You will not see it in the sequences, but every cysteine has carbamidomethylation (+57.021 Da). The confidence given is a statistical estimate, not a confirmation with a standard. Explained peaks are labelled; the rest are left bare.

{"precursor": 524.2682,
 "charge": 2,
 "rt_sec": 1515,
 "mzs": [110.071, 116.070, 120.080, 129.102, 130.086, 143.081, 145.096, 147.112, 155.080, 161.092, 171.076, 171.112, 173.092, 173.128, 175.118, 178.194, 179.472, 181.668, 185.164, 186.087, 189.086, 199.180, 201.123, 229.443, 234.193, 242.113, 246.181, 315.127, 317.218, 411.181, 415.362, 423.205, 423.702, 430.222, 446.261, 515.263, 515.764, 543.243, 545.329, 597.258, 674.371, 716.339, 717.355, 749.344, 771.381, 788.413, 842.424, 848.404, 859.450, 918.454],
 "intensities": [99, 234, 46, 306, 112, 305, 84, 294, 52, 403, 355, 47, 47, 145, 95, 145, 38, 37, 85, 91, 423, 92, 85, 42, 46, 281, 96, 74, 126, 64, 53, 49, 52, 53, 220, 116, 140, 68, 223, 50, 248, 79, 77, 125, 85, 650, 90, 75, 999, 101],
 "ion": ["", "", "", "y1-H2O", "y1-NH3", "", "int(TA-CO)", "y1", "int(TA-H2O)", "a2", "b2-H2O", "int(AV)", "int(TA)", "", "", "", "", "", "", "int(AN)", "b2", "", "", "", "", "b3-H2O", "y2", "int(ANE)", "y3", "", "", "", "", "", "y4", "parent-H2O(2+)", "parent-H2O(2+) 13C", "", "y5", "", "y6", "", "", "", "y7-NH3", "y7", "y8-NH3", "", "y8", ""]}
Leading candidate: STANEVEAVK (99%)
PTMs: none; Molecular formula: C43H74N12O18; Backbone bonds with an ion: 8 of 9; Protein match: Protein disulfide-isomerase (P4HB, P07237); Residues: 427-436; Taxon: Homo sapiens; Order not shown by the fragments: S1-T2

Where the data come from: The sample was sourced from Homo sapiens. Experimental condition: material: retinal pigment epithelium, organelle-enriched fraction; clinical group: early AMD (Minnesota Grading System stage 2). The digesting enzyme was trypsin. Measurements were performed with Orbitrap Fusion Lumos as the instrument.